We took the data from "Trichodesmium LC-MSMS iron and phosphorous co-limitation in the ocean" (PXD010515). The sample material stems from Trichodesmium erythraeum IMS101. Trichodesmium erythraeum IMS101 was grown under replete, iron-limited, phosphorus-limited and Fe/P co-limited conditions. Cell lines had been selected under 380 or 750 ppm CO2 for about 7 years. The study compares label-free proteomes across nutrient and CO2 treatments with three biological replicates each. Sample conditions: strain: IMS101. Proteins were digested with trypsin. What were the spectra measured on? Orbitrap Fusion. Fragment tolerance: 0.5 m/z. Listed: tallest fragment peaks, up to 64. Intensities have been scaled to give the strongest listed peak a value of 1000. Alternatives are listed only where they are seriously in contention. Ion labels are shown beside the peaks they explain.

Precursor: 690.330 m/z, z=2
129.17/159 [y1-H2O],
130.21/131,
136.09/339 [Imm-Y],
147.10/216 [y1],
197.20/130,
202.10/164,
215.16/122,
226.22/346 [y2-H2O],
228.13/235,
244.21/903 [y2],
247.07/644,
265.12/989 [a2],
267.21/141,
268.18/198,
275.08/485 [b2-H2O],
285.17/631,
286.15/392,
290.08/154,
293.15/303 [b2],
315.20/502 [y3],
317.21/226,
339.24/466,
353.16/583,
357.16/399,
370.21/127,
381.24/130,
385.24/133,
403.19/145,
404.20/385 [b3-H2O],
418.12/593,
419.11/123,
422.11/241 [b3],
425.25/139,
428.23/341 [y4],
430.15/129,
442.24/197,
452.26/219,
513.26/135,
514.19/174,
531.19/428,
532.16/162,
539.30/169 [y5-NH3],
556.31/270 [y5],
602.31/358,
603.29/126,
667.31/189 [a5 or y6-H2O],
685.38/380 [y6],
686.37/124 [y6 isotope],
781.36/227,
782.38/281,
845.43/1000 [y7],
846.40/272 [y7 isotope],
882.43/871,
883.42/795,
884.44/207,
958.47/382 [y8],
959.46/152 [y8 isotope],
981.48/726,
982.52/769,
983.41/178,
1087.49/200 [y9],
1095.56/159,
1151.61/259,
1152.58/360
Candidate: EYEIC[+57.0215]EQLAPK 0.99
PTMs: carbamidomethylation on C5; Formula: C60H94N14O21S; Protein match: Glutathione synthetase (gshB, Q10X16); Species: Trichodesmium erythraeum